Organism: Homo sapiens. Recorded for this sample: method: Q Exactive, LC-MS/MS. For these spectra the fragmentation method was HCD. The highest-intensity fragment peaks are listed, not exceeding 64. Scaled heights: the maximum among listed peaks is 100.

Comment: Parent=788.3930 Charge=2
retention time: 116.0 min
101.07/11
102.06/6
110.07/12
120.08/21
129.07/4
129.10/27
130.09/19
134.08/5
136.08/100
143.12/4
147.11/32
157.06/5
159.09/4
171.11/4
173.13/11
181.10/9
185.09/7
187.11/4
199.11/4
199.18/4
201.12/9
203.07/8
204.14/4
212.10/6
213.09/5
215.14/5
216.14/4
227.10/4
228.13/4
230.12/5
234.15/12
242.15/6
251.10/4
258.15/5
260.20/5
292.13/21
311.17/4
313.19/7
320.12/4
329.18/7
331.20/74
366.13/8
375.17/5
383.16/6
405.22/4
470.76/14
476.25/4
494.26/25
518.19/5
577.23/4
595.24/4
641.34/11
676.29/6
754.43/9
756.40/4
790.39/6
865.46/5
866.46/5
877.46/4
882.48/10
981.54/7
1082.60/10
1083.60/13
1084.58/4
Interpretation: SDYQTVQIFYPSK (prob. 99%)
Modified residues: none
Calculated mass: 1574.7617 Da
Cleavages seen: 10 of 12
Fragment matches: 101.07 [imm Q]; 120.08 [imm F]; 129.10 [y1-H2O]; 130.09 [y1-NH3]; 136.08 [imm Y]; 147.11 [y1]; 173.13 [internal TV-CO]; 185.09 [internal PS]; 201.12 [internal TV]; 203.07 [b2]; 212.10 [internal QT-H2O]; 216.14 [y2-H2O]; 228.13 [internal VQ]; 230.12 [internal QT]; 234.15 [y2]; 242.15 [internal QI]; 292.13 [internal YQ]; 311.17 [internal QTV-H2O]; 313.19 [y3-H2O]; 329.18 [internal QTV]; 331.20 [y3]; 366.13 [b3]; 476.25 [y4-H2O]; 494.26 [y4]; 577.23 [b5-H2O]; 595.24 [b5]; 641.34 [y5]; 882.48 [y7]; 981.54 [y8]; 1082.60 [y9]; 1083.60 [y9 iso1]